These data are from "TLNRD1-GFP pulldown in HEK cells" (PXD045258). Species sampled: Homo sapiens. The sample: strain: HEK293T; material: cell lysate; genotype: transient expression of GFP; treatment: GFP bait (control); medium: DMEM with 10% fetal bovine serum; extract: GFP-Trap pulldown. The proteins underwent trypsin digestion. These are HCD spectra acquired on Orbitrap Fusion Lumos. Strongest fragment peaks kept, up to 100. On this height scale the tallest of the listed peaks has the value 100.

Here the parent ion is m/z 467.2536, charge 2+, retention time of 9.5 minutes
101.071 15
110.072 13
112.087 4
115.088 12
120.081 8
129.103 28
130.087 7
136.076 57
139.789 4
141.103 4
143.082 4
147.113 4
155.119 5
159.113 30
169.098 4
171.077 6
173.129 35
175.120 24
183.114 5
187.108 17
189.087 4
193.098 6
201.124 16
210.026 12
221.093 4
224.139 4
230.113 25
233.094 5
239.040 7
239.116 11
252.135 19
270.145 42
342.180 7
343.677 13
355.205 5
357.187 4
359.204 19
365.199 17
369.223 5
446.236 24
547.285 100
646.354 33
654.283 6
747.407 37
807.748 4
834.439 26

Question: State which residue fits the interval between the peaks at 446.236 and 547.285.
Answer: Subtraction gives 101.049, which matches the residue mass of threonine (T) (101.048).

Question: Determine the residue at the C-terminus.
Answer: Arginine, written R.

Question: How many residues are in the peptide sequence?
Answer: It contains 9 residues.

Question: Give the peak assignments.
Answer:
175.12 → y1 +R
359.20 → y3 +PS
446.24 → y4 +S
547.29 → y5 +T
646.35 → y6 +V
747.41 → y7 +T
834.44 → y8 +S
187.11 → b2 +VS
342.18 → y3-NH3
365.20 → y7-H2O++
169.10 → b2-H2O
270.15 → b3-H2O
159.11 → a2
171.08 → ST-H2O internal
173.13 → TV-CO internal
183.11 → TV-H2O internal
189.09 → ST internal
201.12 → TV internal
112.09 → imm R-NH3

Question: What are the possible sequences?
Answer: VSTVTSPSR (prob. 0.99)

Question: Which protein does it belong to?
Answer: Protein ELYS (AHCTF1, Q8WYP5), residues 1893 to 1901.